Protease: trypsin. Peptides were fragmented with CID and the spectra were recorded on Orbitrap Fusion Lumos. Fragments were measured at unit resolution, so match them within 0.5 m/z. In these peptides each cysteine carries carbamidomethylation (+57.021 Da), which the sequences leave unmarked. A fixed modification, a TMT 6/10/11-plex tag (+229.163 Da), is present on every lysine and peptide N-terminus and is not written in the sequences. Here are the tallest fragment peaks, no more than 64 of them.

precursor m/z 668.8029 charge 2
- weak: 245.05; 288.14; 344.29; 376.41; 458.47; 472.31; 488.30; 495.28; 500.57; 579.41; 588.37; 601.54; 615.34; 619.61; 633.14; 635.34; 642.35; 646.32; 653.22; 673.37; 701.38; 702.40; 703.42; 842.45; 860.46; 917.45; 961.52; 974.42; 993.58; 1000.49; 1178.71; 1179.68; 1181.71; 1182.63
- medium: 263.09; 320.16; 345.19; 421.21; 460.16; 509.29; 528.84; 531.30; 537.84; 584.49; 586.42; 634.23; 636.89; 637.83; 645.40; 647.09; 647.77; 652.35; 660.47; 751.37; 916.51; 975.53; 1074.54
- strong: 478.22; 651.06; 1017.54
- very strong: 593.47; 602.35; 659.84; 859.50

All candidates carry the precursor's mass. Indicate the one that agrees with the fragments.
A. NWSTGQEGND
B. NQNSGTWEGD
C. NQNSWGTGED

Answer: C
The counts of b and y ions that match are 3 for A, 8 for B and 14 for C.

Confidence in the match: near certain
Ions assigned:
ion	m/z
y2-H2O	245.05
y2	263.09
y3	320.16
b1	344.29
y4	421.21
y5-H2O	460.16
b2	472.31
y5	478.22
b3	586.42
a4	645.40
precursor-H2O++	659.84
b4	673.37
y7	751.37
b5-NH3	842.45
b5	859.50
b5 M+1	860.46
b6	916.51
b6 M+1	917.45
y9	993.58
b7-NH3	1000.49
b7	1017.54
b8	1074.54